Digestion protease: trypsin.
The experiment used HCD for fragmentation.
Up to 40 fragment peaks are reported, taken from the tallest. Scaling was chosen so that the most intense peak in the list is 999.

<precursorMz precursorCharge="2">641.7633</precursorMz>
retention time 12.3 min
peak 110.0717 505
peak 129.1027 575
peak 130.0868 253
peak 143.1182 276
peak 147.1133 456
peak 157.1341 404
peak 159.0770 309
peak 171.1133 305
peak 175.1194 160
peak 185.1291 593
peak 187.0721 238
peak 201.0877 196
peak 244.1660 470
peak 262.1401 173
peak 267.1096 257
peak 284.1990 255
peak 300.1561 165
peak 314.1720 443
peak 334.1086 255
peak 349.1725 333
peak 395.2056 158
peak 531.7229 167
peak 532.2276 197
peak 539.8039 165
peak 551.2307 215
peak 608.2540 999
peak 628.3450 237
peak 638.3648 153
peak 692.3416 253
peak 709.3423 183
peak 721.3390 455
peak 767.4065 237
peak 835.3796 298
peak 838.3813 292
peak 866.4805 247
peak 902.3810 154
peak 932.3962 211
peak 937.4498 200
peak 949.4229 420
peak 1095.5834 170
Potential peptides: {"DAM[+15.9949]NNLGSDSDK": "99%"}
Mods: oxidation on M3 | Calculated monoisotopic mass: 1281.5143 Da | Mass error: -1.8 ppm | Share of listed intensity explained: 43% | Bonds covered: 9 of 11 | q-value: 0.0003 | Measured neutral mass: 1281.512 Da | Order not shown by the fragments: D1-A2, S8-D9
Fragment matches: 147.1133 = y1 | 262.1401 = y2 | 349.1725 = y3 | 551.2307 = y5 | 608.2540 = y6 | 721.3390 = y7 | 835.3796 = y8 | 949.4229 = y9 | 187.0721 = b2 | 334.1086 = b3 | 129.1027 = y1-H2O | 130.0868 = y1-NH3 | 932.3962 = y9-NH3 | 159.0770 = a2